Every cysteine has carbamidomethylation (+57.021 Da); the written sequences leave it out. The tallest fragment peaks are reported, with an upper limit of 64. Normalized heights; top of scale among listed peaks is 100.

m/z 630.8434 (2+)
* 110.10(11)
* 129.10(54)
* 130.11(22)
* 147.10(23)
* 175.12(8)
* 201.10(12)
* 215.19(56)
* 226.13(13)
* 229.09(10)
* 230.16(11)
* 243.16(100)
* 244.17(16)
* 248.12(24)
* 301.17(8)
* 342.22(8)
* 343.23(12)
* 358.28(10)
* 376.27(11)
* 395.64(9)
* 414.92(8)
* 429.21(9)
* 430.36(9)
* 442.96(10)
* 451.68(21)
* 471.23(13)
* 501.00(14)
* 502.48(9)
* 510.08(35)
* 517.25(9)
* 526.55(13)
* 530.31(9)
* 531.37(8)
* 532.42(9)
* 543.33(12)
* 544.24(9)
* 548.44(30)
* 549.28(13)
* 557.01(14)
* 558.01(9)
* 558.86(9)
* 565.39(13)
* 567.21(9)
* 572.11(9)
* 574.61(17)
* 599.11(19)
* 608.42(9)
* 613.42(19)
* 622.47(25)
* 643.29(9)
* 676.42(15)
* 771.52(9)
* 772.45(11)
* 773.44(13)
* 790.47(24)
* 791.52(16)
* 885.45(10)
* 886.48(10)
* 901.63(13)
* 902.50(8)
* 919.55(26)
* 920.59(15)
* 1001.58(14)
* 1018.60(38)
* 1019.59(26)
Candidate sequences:
  LEVENKGDKTK, 0.99
Precursor mass error: +0.1 ppm; Matched intensity: 56%; Backbone bonds with an ion: 8 of 10; Protein's organism: Mus musculus; Measured neutral mass: 1259.672 Da; Order not fixed by the main ion series: L1-E2, G7-D8
Assignments:
- b2, 243.16
- a2, 215.19
- y1-H2O, 129.10
- y9, 1018.60
- y9^2, 510.08
- y5, 548.44
- y8, 919.55
- y9 M+1, 1019.59
- y2, 248.12
- y7, 790.47
- y1, 147.10
- y8 M+1, 920.59
- y6, 676.42
- y9-NH3, 1001.58
- y5 M+1, 549.28
- y7-NH3, 773.44
- b4, 471.23
- y3, 376.27
- y7-H2O, 772.45
- y2-H2O, 230.16
- y3-H2O, 358.28
- b8, 885.45
- y5-H2O, 530.31
- b5-H2O, 567.21
- b3, 342.22

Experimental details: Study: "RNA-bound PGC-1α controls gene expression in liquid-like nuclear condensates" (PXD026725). Sampled organism(s): Mus musculus. The study asks how the C-terminal domain of the transcriptional coactivator PGC-1α binds RNA and assembles protein complexes in muscle cells. Recombinant His-tagged PGC-1α CTD was used to pull down interacting proteins from C2C12 myotube nuclear extracts, with or without RNase treatment, against no-bait controls; TMT proteomics was also performed. Digestion protease: trypsin. The fragment scans are low resolution (about ±0.5 m/z).